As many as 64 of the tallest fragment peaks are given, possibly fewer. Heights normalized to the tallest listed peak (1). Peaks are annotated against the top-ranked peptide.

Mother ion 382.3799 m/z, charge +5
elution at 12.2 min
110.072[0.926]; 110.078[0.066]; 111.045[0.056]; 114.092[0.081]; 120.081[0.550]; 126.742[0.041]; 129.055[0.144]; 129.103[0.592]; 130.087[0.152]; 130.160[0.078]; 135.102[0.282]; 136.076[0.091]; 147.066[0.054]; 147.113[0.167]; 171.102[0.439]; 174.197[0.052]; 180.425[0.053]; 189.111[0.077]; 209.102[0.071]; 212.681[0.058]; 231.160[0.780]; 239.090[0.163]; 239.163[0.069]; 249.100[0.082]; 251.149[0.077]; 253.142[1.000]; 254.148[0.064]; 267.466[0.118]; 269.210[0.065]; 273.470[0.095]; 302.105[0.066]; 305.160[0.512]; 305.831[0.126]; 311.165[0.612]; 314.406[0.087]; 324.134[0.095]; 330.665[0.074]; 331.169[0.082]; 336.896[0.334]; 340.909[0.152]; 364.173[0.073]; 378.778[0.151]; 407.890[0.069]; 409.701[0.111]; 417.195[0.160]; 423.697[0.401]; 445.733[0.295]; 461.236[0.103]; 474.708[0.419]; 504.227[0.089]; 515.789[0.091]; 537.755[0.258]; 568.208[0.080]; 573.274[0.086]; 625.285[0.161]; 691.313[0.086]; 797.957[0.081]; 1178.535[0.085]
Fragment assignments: y1 = 147.113, y5 = 625.285, y7^2 = 417.195, y8^2 = 474.708, b5^2 = 330.665, b7^2 = 423.697, b9^2 = 537.755, b10^2 = 573.274, y1-H2O = 129.103, y1-NH3 = 130.087, b2-NH3 = 249.100, precursor-NH3^5 = 378.778, int(DAH) = 324.134, imm H = 110.072, imm F = 120.081, b5^2 isotope = 331.169
Rank 1: HQEHKGEIDAHEDSFK at M+1
Confidence: fairly high, 90%
Alternatives: none
Mods: none; Formula: C81H119N25O29; Residues whose order the peaks leave open: H1-K5, G6-E7, E12-F15

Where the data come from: Sample organism: Homo sapiens. The digestion used trypsin. Spectra were acquired by HCD fragmentation.